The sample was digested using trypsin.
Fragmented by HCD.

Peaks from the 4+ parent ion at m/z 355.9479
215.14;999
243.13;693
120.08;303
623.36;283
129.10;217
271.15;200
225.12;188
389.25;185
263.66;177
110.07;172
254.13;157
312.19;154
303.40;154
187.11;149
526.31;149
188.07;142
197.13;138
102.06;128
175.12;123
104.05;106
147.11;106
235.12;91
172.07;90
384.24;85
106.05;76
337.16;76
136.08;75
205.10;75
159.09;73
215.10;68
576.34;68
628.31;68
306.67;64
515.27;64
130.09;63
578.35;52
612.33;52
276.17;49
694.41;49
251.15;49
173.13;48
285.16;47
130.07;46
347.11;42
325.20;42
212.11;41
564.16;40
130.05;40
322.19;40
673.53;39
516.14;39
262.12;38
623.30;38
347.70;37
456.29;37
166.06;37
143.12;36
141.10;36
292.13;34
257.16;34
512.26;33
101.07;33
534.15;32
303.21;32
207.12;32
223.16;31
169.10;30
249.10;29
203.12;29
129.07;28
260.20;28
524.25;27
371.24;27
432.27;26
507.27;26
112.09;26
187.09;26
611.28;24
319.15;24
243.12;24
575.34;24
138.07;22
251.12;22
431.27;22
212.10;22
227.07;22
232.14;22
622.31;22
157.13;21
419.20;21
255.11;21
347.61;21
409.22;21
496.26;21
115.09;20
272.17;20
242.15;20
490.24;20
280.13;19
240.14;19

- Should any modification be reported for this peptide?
  None.

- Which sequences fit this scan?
  NRLEDVAPHLTR - 99%

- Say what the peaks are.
  623.36 -> y5, 271.15 -> b2, 389.25 -> y3, 263.66 -> y4 2+, 110.07 -> immonium H, 254.13 -> b2-NH3, 312.19 -> y5 2+, 526.31 -> y4, 102.06 -> immonium E, 175.12 -> y1, 384.24 -> b3, 628.31 -> b5, 276.17 -> y2, 694.41 -> y6, 347.70 -> y6 2+, 371.24 -> y3-H2O, 112.09 -> immonium R-NH3, 611.28 -> b5-NH3, 232.14 -> y6 3+, 496.26 -> b4-NH3

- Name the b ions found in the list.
  b2, b3 and b5.

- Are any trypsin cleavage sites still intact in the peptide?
  missed=1; after R2.

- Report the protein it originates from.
  NADH-ubiquinone oxidoreductase 75 kDa subunit, mitochondrial (ND-75, Q94511), residues 650 to 661; number of other genes with the same peptide: 1.

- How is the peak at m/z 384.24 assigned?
  The peak at m/z 384.24 is the ion b3, which here means the first 3 residues (NRL), charge 1+.